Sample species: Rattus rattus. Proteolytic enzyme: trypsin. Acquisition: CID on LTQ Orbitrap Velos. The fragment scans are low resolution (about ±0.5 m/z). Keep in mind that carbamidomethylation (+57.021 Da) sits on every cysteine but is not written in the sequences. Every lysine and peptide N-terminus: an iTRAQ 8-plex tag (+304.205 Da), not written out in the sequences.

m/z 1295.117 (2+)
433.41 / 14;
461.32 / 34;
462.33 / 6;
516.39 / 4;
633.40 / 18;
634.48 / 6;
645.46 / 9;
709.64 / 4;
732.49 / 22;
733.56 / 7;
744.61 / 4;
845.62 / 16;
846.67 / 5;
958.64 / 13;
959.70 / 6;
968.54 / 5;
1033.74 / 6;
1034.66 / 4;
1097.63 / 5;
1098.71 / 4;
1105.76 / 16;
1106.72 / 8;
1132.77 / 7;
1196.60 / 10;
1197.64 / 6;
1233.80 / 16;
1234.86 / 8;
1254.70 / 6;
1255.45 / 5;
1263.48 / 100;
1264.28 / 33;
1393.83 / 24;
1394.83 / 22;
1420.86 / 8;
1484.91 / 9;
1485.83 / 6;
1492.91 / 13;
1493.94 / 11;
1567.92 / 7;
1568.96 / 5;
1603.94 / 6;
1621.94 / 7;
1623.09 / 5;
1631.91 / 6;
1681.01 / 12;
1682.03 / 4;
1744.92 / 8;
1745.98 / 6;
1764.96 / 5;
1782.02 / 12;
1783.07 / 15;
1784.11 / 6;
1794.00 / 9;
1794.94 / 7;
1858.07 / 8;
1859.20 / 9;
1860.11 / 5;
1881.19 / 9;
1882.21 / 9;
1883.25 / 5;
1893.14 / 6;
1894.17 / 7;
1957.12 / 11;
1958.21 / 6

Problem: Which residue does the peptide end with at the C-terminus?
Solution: Arginine (R).

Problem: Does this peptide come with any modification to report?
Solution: Yes. On the peptide: oxidation on M2.

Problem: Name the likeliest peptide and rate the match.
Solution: QM[Oxidation]EVCEVCGAFLIVGDAQSR, 99%

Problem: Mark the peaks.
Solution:
y4 461.32
y6 +GD 633.40
y7 +V 732.49
y8 +I 845.62
y9 +L 958.64
y10 +F 1105.76
y12 +GA 1233.80
y13 +C 1393.83
y14 +V 1492.91
y15 +E 1621.94
y16 +C 1782.02
y17 +V 1881.19
b1 +Q 433.41
b3 +M[Oxidation]E 709.64
b5 +VC 968.54
b6 +E 1097.63
b7 +V 1196.60
b10 +CGA 1484.91
b11 +F 1631.91
b12 +L 1744.92
b13 +I 1858.07
b14 +V 1957.12
y16-17 1764.96
y4 M+1 462.33
y6 M+1 634.48
y7 M+1 733.56
y8 M+1 846.67
y9 M+1 959.70
b6 M+1 1098.71
y10 M+1 1106.72
b7 M+1 1197.64
y12 M+1 1234.86
y13 M+1 1394.83
b10 M+1 1485.83
y14 M+1 1493.94
y15 M+1 1623.09
b12 M+1 1745.98
y16 M+1 1783.07
b13 M+1 1859.20
y17 M+1 1882.21
b14 M+1 1958.21

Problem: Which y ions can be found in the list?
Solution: y4, y6, y7, y8, y9, y10, y12, y13, y14, y15, y16 and y17.

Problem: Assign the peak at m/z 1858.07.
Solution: m/z: 1858.07 | Ion: b13 | Description: the first 13 residues (QMEVCEVCGAFLI), charge 1+

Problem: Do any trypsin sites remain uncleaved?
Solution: There are none.

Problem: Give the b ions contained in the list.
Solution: b1, b3, b5, b6, b7, b10, b11, b12, b13 and b14.